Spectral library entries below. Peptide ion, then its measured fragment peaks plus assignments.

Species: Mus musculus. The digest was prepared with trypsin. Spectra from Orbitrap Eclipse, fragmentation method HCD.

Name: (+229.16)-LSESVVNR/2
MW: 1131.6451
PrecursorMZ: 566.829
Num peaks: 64
110.071 438
112.087 46 Imm-R-NH3
116.071 40
136.076 95
158.092 87 y1-NH3
173.149 72
175.119 363 y1
176.159 48
181.574 83
186.153 63
187.071 67
188.159 96
217.082 48
230.170 999 cleaved tag
238.082 43
248.181 312
255.109 80
272.135 180 y2-NH3
286.103 71 SES-H2O internal
289.162 43 y2
301.207 40
304.114 66 SES internal
315.259 157 a1
331.218 57
343.254 173 b1
354.177 40
359.213 124
364.550 69
371.204 50 y3-NH3
376.276 192
385.172 64
388.230 43 y3
422.759 50
423.260 535
430.286 128 b2
458.281 50
477.792 196
491.790 382
531.334 68 a3
546.322 162
558.316 62 precursor-NH3^2
559.329 246 b3
560.319 129
574.331 186 y5
598.340 65
618.366 81 a4
628.350 117 b4-H2O
646.361 570 b4
674.448 80
703.373 41 y6
717.434 180 a5
727.418 90 b5-H2O
745.429 320 b5
790.405 223 y7
844.498 111 b6
845.513 78
903.489 106
957.502 71
960.510 77
974.525 211
975.525 271
977.536 245
978.533 245
982.571 47
Posterior probability: 0.99

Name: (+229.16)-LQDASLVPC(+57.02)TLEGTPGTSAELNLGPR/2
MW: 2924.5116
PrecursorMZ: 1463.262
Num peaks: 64
115.087 39
155.081 50 PG internal
173.149 44
175.119 76 y1
176.160 39
181.574 145
186.153 55
188.159 69
212.139 50
228.134 40 LN internal
230.095 51 PC(+57.02)-CO internal
230.170 883 cleaved tag
238.118 75 GTP-H2O internal
244.093 42 QD internal
255.145 119 y2-NH3
256.129 69 GTP internal
258.090 128 PC(+57.02) internal
268.129 60
272.172 64 y2
288.119 38 EGT internal
312.166 118 y3-NH3
315.259 274 a1
329.193 85 y3
341.128 56 PC(+57.02)T-H2O internal
343.254 434 b1
345.197 55
359.138 111 PC(+57.02)T internal
360.281 37
376.276 41
396.188 49
425.250 48 y4-NH3
442.277 84 y4
443.318 57 a2
471.312 241 b2
472.222 39 PC(+57.02)TL internal
480.266 41
508.260 39
514.355 93
525.230 58
539.293 82 y5-NH3
543.240 119 PGTSAE internal
556.320 52 y5
586.339 999 b3
629.381 53 a4
656.324 43
657.376 431 b4
669.404 136 y6
714.397 40
716.413 282 a5
726.398 213 b5-H2O
744.408 845 b5
770.368 57
811.487 64
829.497 260 a6
839.480 125 b6-H2O
857.492 327 b6
928.565 53 a7
956.560 120 b7
1211.636 117 y12
1212.638 136 y12 M+1
1369.702 55 y14
1370.705 93
1970.959 58
1971.962 79
Posterior probability: 0.99

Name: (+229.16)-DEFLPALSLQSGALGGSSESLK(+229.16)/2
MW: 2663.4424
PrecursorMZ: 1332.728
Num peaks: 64
141.102 48 PA-CO internal
169.097 93 PA internal
173.128 21 LS-CO internal
173.149 25
176.159 26
181.576 48
186.153 31
188.159 55
201.123 30 LS internal
216.098 33 QS internal
217.082 16 SE internal
230.170 452 cleaved tag
242.150 20 LQ internal
247.196 30
248.180 29
256.129 16
272.160 15 ALS internal
273.212 93
280.165 21
282.181 66 LPA internal
311.171 16 SLQ-H2O internal
327.130 24
329.182 27 SLQ internal
341.185 21
341.218 16
345.197 379 b1
351.202 106
369.213 68 PALS internal
376.275 288 y1
446.244 367 a2
454.302 18
464.286 23
473.236 16
474.239 999 b2
482.297 20 PALSL internal
489.359 97 y2
575.302 20
576.391 163 y3
593.312 460 a3
603.296 18 b3-H2O
610.355 17 PALSLQ internal
620.322 31
621.307 822 b3
705.434 43 y4
706.396 238 a4
716.381 20 b4-H2O
734.391 424 b4
792.465 49 y5
831.444 71 b5
874.486 35 a6
879.496 36 y6
902.480 107 b6
936.518 50 y7
993.539 118 y8
1015.563 48 b7
1084.586 32 b8-H2O
1102.595 22 b8
1103.599 26 b8 M+1
1106.623 46 y9
1177.659 23 y10
1234.680 35 y11
1321.713 35 y12
1322.715 41 y12 M+1
1432.750 20 y13-NH3
Posterior probability: 0.99